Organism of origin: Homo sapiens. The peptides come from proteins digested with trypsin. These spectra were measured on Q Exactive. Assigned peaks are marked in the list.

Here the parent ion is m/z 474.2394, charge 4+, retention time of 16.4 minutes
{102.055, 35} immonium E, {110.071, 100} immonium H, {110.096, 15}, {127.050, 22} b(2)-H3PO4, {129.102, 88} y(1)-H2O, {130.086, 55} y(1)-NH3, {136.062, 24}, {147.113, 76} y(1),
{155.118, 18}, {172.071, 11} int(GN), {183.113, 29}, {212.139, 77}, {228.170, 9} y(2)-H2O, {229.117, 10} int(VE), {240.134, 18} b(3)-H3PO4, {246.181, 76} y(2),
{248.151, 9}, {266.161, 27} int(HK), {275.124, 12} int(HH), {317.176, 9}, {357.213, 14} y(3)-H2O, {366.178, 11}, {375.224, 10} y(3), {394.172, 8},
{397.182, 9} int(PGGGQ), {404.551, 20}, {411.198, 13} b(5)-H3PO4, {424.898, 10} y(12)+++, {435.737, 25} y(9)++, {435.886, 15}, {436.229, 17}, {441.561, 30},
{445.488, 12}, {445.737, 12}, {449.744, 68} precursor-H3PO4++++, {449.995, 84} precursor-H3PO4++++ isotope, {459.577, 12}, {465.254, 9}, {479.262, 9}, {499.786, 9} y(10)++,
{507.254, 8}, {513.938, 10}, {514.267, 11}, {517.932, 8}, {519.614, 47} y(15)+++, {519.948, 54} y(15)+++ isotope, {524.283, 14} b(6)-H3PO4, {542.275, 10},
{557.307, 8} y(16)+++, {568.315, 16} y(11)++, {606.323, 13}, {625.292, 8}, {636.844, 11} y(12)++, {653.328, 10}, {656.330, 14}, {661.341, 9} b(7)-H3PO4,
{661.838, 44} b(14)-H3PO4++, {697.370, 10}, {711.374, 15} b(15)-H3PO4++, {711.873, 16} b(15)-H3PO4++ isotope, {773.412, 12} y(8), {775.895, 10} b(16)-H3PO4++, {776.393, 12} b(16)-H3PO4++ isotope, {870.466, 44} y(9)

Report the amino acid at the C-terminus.
K = lysine.

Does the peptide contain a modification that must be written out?
Yes: phosphorylation on S2.

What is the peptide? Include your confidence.
1) GS(ph)LGNIHHKPGGGQVEVK, 0.99

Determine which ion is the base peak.
The ion at m/z 110.071 is immonium H, corresponding to the immonium ion of histidine.

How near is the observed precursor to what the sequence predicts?
+1.4 ppm, based on a calculated m/z of 474.2387.

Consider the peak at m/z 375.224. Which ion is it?
m/z 375.224 = y(3); the last 3 residues (EVK), charge 1+.